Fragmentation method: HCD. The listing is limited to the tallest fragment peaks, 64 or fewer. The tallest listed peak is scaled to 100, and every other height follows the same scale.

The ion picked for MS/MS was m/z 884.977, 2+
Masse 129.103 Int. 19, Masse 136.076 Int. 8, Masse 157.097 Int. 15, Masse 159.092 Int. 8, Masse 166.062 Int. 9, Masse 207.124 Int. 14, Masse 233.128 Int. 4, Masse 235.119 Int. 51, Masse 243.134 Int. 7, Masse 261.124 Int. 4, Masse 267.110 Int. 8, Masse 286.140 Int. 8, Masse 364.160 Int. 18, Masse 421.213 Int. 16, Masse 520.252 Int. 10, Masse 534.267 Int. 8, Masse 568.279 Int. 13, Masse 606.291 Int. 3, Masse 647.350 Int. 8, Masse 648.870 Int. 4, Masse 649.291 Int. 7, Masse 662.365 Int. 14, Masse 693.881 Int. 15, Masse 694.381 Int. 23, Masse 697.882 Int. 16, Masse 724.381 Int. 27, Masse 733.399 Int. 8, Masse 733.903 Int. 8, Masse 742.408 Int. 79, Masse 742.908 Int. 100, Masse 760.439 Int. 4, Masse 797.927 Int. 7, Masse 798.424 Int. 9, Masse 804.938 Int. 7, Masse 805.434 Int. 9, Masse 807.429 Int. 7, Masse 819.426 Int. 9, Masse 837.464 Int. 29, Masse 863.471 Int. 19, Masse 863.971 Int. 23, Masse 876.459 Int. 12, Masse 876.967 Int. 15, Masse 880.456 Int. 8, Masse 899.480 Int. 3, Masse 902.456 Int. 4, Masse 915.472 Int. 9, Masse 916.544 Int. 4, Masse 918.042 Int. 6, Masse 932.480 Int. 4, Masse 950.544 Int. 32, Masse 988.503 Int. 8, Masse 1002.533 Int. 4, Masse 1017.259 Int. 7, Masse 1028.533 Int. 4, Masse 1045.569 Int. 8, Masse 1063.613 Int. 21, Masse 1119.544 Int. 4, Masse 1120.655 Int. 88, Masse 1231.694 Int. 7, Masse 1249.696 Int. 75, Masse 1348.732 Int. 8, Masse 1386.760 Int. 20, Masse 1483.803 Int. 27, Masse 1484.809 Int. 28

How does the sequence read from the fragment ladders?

Precursor m/z = 884.977, charge = 2+, neutral mass = 1767.939 Da.

y series | from C-terminus | start H2O + H+ (19.018):
y? 421.213: +402.195 = an unread stretch
y? 568.279: +147.066 = F
y? 724.381: +156.102 = R
y? 837.464: +113.083 = L/I
y? 950.544: +113.080 = L/I
y? 1120.655: +170.111 = a gap that may be A + V, or G + L/I (this step gives no order)
y? 1249.696: +129.041 = E
y? 1386.760: +137.064 = H
y? 1483.803: +97.043 = P
Remaining mass between the last y ion and MH+: 285.14 = a gap that may be E + R, or V + W (this step gives no order)

b ladder, read from the N-terminal end, beginning with a proton (1.007):
b? 157.097: +156.090 = a gap that may be R, or G + V (this step gives no order)
b? 286.140: +129.043 = E
b? 520.252: +234.112 = a gap that may be A + Y, or F + S, or H + P (this step gives no order)
b? 649.291: +129.039 = E
b? 932.480: +283.189 = an unread stretch
b? 1045.569: +113.089 = L/I
b? 1348.732: +303.163 = a gap that may be F + R (this step gives no order)
(MH+ - H2O) less the final b ion: 402.20 = an unread stretch

Sequence with mass gaps: <gap 156.090>EPHE<gap 170.111>LLRF<gap 402.195>. Mass does not tell L from I, so L stands for either.

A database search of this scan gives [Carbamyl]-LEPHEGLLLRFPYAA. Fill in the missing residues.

156.090 = [Carbamyl]-L (calculated 156.090)
170.111 = GL (calculated 170.106)
402.195 = PYAA (calculated 402.190)
Calculated mass 1767.931 Da; observed 1767.939 Da.

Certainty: almost certain
Peaks accounted for: 129.103 = a1, 136.076 = immonium Y, 157.097 = b1, 207.124 = int(PH-28), 233.128 = int(PY-28), 235.119 = int(PH), 261.124 = int(PY), 267.110 = int(HE), 286.140 = b2, 364.160 = int(EPH), 421.213 = y4, 520.252 = b4, 534.267 = int(PHEGL), 568.279 = y5, 647.350 = int(PHEGLL), 649.291 = b5, 693.881 = y12(2+), 694.381 = y12(2+) isotope, 724.381 = y6, 733.399 = y13-18(2+), 733.903 = y13-17(2+), 742.408 = y13(2+), 742.908 = y13(2+) isotope, 797.927 = y14-18(2+), 798.424 = y14-17(2+), 804.938 = b13(2+), 805.434 = b13(2+) isotope, 837.464 = y7, 876.459 = parent-17(2+), 876.967 = parent-17(2+) isotope, 932.480 = b8, 950.544 = y8, 1045.569 = b9, 1120.655 = y10, 1231.694 = y11-18, 1249.696 = y11, 1348.732 = b11, 1386.760 = y12, 1483.803 = y13, 1484.809 = y13 isotope